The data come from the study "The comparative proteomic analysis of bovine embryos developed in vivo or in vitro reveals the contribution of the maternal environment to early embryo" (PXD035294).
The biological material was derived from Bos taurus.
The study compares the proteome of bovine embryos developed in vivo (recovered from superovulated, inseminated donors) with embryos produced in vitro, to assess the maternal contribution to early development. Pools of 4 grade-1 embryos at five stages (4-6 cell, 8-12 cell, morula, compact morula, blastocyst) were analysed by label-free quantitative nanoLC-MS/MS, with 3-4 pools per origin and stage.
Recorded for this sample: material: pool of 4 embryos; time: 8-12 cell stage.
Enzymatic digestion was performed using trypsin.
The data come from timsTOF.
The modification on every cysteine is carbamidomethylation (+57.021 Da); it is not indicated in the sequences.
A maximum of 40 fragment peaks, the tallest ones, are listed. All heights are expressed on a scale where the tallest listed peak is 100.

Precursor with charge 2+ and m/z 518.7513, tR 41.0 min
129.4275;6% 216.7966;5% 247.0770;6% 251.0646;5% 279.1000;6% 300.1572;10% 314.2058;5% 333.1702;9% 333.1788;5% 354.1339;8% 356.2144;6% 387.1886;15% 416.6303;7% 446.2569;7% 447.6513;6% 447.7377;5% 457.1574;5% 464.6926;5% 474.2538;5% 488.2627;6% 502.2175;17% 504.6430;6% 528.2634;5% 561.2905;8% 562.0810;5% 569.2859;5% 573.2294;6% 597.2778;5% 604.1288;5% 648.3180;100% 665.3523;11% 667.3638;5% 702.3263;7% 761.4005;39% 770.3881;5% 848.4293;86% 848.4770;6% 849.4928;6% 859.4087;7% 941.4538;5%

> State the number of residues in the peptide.
Its length is 10 residues.

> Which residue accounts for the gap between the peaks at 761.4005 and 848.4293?
Delta = 87.0288; match: serine (S) (residue mass 87.0320).

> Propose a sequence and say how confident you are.
GMSISDLADK
Reliability: near certain

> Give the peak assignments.
m/z 333.1788: y3
m/z 446.2569: y4
m/z 561.2905: y5
m/z 648.3180: y6
m/z 761.4005: y7
m/z 848.4293: y8
m/z 573.2294: b6-H2O
m/z 387.1886: internal-SDLA